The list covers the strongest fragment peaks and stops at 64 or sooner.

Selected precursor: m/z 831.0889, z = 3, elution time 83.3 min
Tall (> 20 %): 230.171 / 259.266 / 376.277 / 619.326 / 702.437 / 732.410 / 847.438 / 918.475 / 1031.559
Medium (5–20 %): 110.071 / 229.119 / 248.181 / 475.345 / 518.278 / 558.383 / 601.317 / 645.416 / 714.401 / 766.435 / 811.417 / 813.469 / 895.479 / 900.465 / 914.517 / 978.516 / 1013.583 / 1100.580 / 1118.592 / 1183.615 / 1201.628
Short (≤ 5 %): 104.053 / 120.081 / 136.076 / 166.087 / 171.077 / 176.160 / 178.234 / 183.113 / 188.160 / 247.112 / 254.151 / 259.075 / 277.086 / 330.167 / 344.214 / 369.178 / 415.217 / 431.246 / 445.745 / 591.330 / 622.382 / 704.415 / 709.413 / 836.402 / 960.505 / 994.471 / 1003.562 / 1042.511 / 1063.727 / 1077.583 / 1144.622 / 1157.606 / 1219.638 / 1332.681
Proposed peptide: [TMT6plex]-NSSTIDALSTMVM[Oxidation]EGSM[Oxidation]VK[TMT6plex] - very high
PTMs: a TMT 6/10/11-plex tag on the N-terminus, oxidation on M13, oxidation on M17 and a TMT 6/10/11-plex tag on K19
Elemental formula: C97[13C]8H181N23[15N]2O37S3
Intensity explained: 74%
Bond coverage: 17 of 18
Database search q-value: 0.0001
Organism: Bacillus subtilis
Neutral mass: 2490.245 Da
Matched peaks: immonium M (104.053); int. ID (229.119); cleaved tag (230.171); int. VM[Oxidation] (247.112); int. M[Oxidation]E-H2O (259.075); int. M[Oxidation]E (277.086); int. TID (330.167); b1 (344.214); y1 (376.277); b2 (431.246); y2 (475.345); b3 (518.278); y3-CH4SO (558.383); a4 (591.330); b4-H2O (601.317); b4 (619.326); y3 (622.382); y4-CH4SO (645.416); y5-CH4SO (702.437); a5 (704.415); y4 (709.413); b5-H2O (714.401); b5 (732.410); y5 (766.435); b6 (847.438); y6 (895.479); b7-H2O (900.465); b7 (918.475); y7-CH4SO (978.516); a8 (1003.562); b8 (1031.559); y7 (1042.511); y8-CH4SO (1077.583); b9-H2O (1100.580); b9 (1118.592); b10-H2O (1201.628); b10 (1219.638); b11-H2O (1332.681)

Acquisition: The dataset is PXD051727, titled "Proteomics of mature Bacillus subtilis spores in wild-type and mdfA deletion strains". Sample: Bacillus subtilis PY79. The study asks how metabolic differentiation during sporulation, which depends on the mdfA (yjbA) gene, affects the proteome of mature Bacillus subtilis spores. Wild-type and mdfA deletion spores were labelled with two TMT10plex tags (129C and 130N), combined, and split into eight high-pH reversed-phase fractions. Sample details: strain: PY79; material: mature spores; extract: high pH reversed-phase peptide fraction; fraction: 5. The proteins underwent trypsin digestion. For these measurements the instrument was Orbitrap Fusion.